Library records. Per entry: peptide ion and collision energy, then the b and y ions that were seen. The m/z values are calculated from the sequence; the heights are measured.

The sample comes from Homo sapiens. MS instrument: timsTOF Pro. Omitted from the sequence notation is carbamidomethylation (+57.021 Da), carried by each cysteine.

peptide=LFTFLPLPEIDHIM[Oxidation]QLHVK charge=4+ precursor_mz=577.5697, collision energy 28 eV
362.207|520 (b3+)
383.240|179 (y3+)
509.276|296 (b4+)
511.284|429 (y8++)
622.360|187 (b5+)
624.383|595 (y5+)
625.340|346 (y10++)
689.861|137 (y11++)
719.413|246 (b6+)
738.387|999 (y12++)
771.418|250 (y6+)
794.929|500 (y13++)
843.456|37 (y14++)
884.502|425 (y7+)
1021.561|96 (y8+)
1249.672|237 (y10+)

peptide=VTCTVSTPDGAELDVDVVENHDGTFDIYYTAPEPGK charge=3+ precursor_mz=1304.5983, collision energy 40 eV
361.154|662 (b3+)
462.202|123 (b4+)
527.282|853 (y5+)
561.270|561 (b5+)
648.302|741 (b6+)
749.350|999 (b7+)
751.364|999 (y13++)

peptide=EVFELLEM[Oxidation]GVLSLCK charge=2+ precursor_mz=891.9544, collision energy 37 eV
507.260|989 (y4+)
620.344|938 (y5+)
731.397|999 (b6+)
860.440|877 (b7+)
923.469|500 (y8+)
1052.511|795 (y9+)

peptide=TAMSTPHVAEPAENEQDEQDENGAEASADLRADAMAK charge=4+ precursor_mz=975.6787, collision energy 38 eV
718.827|999 (b14++)
825.392|777 (b8+)
904.891|435 (b17++)
981.945|879 (y19++)
1025.472|521 (b10+)
1193.562|77 (b12+)

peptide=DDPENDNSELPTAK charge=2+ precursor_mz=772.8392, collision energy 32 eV
319.198|617 (y3+)
416.250|999 (y4+)
457.157|404 (b4+)
529.334|557 (y5+)
571.199|388 (b5+)
658.377|377 (y6+)
686.226|207 (b6+)
745.409|355 (y7+)
800.269|344 (b7+)
859.452|246 (y8+)
887.301|377 (b8+)
974.479|202 (y9+)
1016.344|317 (b9+)
1088.522|300 (y10+)
1129.428|273 (b10+)
1217.564|197 (y11+)